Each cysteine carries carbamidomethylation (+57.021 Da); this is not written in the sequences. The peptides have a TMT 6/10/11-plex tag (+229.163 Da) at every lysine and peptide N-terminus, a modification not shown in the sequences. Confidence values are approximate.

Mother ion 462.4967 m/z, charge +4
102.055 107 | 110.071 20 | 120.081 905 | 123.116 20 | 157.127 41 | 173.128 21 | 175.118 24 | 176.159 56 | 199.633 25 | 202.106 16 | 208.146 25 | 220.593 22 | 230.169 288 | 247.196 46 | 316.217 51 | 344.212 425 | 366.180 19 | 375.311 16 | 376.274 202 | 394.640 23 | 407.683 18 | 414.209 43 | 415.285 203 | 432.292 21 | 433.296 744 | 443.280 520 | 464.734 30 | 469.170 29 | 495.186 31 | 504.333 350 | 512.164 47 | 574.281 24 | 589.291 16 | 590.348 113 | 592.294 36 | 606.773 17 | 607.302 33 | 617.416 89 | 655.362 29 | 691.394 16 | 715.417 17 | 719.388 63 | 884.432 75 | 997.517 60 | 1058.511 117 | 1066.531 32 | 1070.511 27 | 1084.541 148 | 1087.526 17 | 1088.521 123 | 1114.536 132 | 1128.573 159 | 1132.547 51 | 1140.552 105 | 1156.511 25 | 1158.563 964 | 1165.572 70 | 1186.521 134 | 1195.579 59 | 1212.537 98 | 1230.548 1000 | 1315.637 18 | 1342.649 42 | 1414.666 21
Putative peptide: NVFESLTGDLAGK with a calcium ion in place of two protons (+37.947 Da); the site is not settled 90%
Measured neutral mass: 1845.958 Da
Fragment annotation:
102.055 107 (imm. E) | 110.071 20 (?) | 120.081 905 (imm. F) | 123.116 20 (?) | 157.127 41 (?) | 173.128 21 (?) | 175.118 24 (?) | 176.159 56 (?) | 199.633 25 (?) | 202.106 16 (?) | 208.146 25 (?) | 220.593 22 (?) | 230.169 288 (whole tag) | 247.196 46 (?) | 316.217 51 (a_1) | 344.212 425 (b_1) | 366.180 19 (?) | 375.311 16 (?) | 376.274 202 (y_1) | 394.640 23 (?) | 407.683 18 (?) | 414.209 43 (y_6++) | 415.285 203 (a_2) | 432.292 21 (?) | 433.296 744 (y_2) | 443.280 520 (b_2) | 464.734 30 (y_7++) | 469.170 29 (?) | 495.186 31 (?) | 504.333 350 (y_3) | 512.164 47 (?) | 574.281 24 (?) | 589.291 16 (?) | 590.348 113 (b_3) | 592.294 36 (?) | 606.773 17 (?) | 607.302 33 (?) | 617.416 89 (y_4) | 655.362 29 (?) | 691.394 16 (a_4) | 715.417 17 (?) | 719.388 63 (b_4) | 884.432 75 (?) | 997.517 60 (?) | 1058.511 117 (?) | 1066.531 32 (?) | 1070.511 27 (?) | 1084.541 148 (?) | 1087.526 17 (?) | 1088.521 123 (?) | 1114.536 132 (?) | 1128.573 159 (y_9) | 1132.547 51 (?) | 1140.552 105 (?) | 1156.511 25 (?) | 1158.563 964 (?) | 1165.572 70 (?) | 1186.521 134 (?) | 1195.579 59 (?) | 1212.537 98 (b_9-H2O) | 1230.548 1000 (b_9) | 1315.637 18 (?) | 1342.649 42 (?) | 1414.666 21 (b_11)

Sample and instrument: organism=Nematostella vectensis. Recorded for this sample: material: decellularized mesoglea (extracellular matrix). Digested with trypsin. Acquired on Q Exactive.